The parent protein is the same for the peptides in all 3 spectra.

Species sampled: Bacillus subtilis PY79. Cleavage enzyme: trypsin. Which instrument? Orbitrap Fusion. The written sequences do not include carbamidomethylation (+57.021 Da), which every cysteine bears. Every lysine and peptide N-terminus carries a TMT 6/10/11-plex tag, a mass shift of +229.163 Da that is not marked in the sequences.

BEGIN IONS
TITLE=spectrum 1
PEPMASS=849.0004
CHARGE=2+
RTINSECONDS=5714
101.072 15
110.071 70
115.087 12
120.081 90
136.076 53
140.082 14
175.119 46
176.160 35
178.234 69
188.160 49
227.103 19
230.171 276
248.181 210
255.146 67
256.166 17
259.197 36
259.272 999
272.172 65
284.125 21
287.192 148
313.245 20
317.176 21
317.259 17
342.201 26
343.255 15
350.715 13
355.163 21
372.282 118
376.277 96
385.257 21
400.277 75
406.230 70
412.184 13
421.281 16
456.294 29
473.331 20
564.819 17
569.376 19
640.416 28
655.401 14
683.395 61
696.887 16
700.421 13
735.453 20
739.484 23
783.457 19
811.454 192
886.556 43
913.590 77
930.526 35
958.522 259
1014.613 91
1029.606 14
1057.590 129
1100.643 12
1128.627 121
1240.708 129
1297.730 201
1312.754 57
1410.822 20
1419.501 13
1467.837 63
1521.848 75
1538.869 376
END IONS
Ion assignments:
175.119 → y1
272.172 → y2
385.257 → y3
456.294 → y4
569.376 → y5
640.416 → y6
739.484 → y7
886.556 → y8
1014.613 → y9
1240.708 → y11
1297.730 → y12
1410.822 → y13
287.192 → b1
400.277 → b2
683.395 → b5
811.454 → b6
958.522 → b7
1057.590 → b8
1128.627 → b9
1312.754 → b11
255.146 → y2-NH3
259.197 → a1
372.282 → a2
655.401 → a5
783.457 → a6
930.526 → a7
227.103 → PE internal
256.166 → ALA internal
284.125 → GPE internal
355.163 → PEQ internal
412.184 → GPEQ internal
101.072 → Imm-Q
120.081 → Imm-F
230.171 → tag ion
ID: GIGPEQFVALALPR
Probability: 0.99

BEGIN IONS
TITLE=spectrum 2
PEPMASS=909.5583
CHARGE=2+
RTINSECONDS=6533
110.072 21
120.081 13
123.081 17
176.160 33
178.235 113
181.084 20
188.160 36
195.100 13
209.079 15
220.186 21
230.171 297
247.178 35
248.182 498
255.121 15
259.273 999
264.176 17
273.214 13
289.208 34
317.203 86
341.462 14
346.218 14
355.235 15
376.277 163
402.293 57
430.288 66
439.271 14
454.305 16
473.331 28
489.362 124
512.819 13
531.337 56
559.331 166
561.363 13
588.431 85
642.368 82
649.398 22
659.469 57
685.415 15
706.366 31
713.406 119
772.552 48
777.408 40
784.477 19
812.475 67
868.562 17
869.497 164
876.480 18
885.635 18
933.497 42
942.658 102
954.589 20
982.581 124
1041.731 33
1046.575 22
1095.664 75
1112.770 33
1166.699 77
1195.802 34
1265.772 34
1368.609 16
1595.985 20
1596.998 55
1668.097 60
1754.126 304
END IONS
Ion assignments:
376.277 → y1
489.362 → y2
588.431 → y3
659.469 → y4
772.552 → y5
885.635 → y6
942.658 → y7
1041.731 → y8
1112.770 → y9
317.203 → b1
430.288 → b2
559.331 → b3
706.366 → b4
777.408 → b5
876.480 → b6
933.497 → b7
1046.575 → b8
1195.802 → y10-CH4SO
642.368 → b4-CH4SO
713.406 → b5-CH4SO
812.475 → b6-CH4SO
869.497 → b7-CH4SO
982.581 → b8-CH4SO
1095.664 → b9-CH4SO
1166.699 → b10-CH4SO
1265.772 → b11-CH4SO
289.208 → a1
402.293 → a2
531.337 → a3
355.235 → GLLA internal
230.171 → tag ion
ID: SLEM[Oxidation]AVGLLAVLK
Probability: 0.99

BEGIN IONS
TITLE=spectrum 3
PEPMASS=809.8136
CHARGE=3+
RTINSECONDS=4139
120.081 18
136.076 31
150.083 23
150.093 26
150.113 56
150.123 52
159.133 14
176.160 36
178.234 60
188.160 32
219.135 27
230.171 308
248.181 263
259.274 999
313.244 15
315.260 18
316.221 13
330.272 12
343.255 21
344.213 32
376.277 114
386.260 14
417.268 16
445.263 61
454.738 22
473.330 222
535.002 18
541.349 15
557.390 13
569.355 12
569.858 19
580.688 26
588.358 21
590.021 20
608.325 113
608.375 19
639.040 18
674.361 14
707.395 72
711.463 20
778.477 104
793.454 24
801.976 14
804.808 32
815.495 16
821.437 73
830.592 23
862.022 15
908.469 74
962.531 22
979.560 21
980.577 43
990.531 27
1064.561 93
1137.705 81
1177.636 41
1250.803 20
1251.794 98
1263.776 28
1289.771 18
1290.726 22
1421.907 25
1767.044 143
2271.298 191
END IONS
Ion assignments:
376.277 → y1
473.330 → y2
830.592 → y3
1137.705 → y6
569.355 → y6^2+
344.213 → b1
445.263 → b2
608.325 → b3
707.395 → b4
821.437 → b5
908.469 → b6
1064.561 → b8
1177.636 → b9
1290.726 → b10
316.221 → a1
417.268 → a2
136.076 → Imm-Y
230.171 → tag ion
ID: NTYVNSVGILGSYKPK
Probability: 0.99

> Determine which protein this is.
Dimodular nonribosomal peptide synthase (dhbF, P45745).